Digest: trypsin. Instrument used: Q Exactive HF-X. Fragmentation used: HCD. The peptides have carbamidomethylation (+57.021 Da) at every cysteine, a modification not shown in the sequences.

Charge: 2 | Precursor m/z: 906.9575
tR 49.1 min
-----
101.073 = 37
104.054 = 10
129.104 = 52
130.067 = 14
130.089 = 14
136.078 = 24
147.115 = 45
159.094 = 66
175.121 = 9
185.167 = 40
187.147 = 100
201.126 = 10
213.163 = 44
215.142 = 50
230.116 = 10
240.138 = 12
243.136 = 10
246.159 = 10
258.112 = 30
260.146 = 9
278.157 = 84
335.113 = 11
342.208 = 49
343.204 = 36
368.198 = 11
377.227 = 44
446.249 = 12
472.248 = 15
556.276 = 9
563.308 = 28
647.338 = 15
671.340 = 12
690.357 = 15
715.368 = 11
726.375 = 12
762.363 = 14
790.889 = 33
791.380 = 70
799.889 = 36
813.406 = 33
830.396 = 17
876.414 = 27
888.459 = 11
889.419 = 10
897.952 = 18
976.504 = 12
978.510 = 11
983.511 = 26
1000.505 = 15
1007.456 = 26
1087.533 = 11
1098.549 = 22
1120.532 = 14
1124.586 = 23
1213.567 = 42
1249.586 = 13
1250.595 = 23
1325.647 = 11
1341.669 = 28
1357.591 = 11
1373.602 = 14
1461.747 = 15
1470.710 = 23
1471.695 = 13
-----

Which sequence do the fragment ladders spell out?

The neutral mass is 1811.900 Da for the 2+ precursor at m/z 906.9575.

Here is the y series, read from the C-terminus and starting from water plus a proton (19.018):
y1 147.115: +128.097 = K
y2 278.157: +131.042 = M
y3 377.227: +99.070 = V
y4 563.308: +186.081 = W
y5 726.375: +163.067 = Y
y6 813.406: +87.031 = S
y8 983.511: +170.105 = perhaps A + V, or G + L/I (order unknown)
y9 1098.549: +115.038 = D
y10 1213.567: +115.018 = D
y11 1341.669: +128.102 = K
y12 1470.710: +129.041 = E
Delta mass, final y ion to intact peptide (MH+): 342.20 = perhaps R + W (order unknown)

b-ion series, N-terminus onward, starting at 1.007 (a proton):
b2 215.142: +214.135 = perhaps L/I + T (order unknown)
b3 343.204: +128.062 = Q
b4 472.248: +129.044 = E
b6 715.368: +243.120 = perhaps D + K, or G + W, or R + S (order unknown)
b7 830.396: +115.028 = D
b9 1000.505: +170.109 = perhaps A + V, or G + L/I (order unknown)
b10 1087.533: +87.028 = S
b11 1250.595: +163.062 = Y

These steps get as far as [214.135]QEKDD[170.109]SYWVMK, leaving the gaps open.

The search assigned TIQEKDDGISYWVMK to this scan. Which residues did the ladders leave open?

The gap of 214.135 is TI, calculated 214.132.
The gap of 170.109 is GI, calculated 170.106.
Total: 1811.876 Da calculated, 1811.900 Da from the precursor.

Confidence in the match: firm
Peak annotations: y1 = 147.115 | y2 = 278.157 | y3 = 377.227 | y4 = 563.308 | y5 = 726.375 | y6 = 813.406 | y8 = 983.511 | y9 = 1098.549 | y10 = 1213.567 | y11 = 1341.669 | y11++ = 671.340 | y12 = 1470.710 | y13++ = 799.889 | b2 = 215.142 | b3 = 343.204 | b4 = 472.248 | b6 = 715.368 | b7 = 830.396 | b9 = 1000.505 | b10 = 1087.533 | b11 = 1250.595 | y1-H2O = 129.104 | y1-NH3 = 130.089 | y2-H2O = 260.146 | y13-H2O++ = 790.889 | y13-NH3++ = 791.380 | a2 = 187.147 | precursor-H2O++ = 897.952 | int IS = 201.126 | int QE-CO = 230.116 | int QE = 258.112 | Q immonium = 101.073 | M immonium = 104.054 | Y immonium = 136.078 | W immonium = 159.094